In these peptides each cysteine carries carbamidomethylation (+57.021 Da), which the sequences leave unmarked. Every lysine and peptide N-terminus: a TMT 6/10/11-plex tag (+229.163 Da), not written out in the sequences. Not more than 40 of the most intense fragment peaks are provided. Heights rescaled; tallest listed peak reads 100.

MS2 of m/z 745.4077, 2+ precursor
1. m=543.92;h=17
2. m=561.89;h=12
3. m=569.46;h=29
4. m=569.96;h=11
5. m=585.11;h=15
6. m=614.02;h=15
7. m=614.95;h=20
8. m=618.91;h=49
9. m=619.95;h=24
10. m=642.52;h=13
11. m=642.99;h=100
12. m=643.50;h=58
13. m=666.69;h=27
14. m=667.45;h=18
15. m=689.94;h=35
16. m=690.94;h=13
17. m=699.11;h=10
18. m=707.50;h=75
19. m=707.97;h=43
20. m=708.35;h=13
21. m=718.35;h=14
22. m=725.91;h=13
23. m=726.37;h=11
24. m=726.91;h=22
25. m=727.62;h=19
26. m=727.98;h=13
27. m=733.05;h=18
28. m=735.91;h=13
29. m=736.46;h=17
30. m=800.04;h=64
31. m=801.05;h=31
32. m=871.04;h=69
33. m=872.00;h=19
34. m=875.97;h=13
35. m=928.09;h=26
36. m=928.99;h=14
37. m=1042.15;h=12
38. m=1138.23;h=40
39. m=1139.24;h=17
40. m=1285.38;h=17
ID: ITGLDAAGPLFEG [98%]
Mods: only the fixed ones
Chemical formula: C65[13C]4H109N14[15N]O21
Error: -1.2 ppm
Backbone bonds with an ion: 6 of 12
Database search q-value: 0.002
From protein: Hepatic triacylglycerol lipase (LIPC, P11150)
Protein positions: 190-202
Measured neutral mass: 1488.801 Da
Cleavage: one end was not made by the enzyme
Order taken from the database: I1-L4, D5-A6, P9-L10, E12-G13
Peak identities:
| m/z | ion |
|---|---|
| 543.92 | y5-H2O |
| 561.89 | y5 |
| 614.02 | b4 |
| 618.91 | y6 |
| 619.95 | y6 iso1 |
| 689.94 | y7 |
| 690.94 | y7 iso1 |
| 735.91 | parent-H2O²⁺ |
| 800.04 | b6 |
| 801.05 | b6 iso1 |
| 871.04 | b7 |
| 872.00 | b7 iso1 |
| 875.97 | y9 |
| 928.09 | b8 |
| 928.99 | b8 iso1 |
| 1138.23 | b10 |
| 1139.24 | b10 iso1 |
| 1285.38 | b11 |

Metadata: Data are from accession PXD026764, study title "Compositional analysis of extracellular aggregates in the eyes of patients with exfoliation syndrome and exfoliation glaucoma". Sample: Homo sapiens. Sample conditions: material: lens capsule; fraction: 23% acetonitrile elution step. Cleavage enzyme: trypsin. For these measurements the instrument was Orbitrap Fusion and fragmentation was done by CID. Fragments were measured at unit resolution, so match them within 0.5 m/z.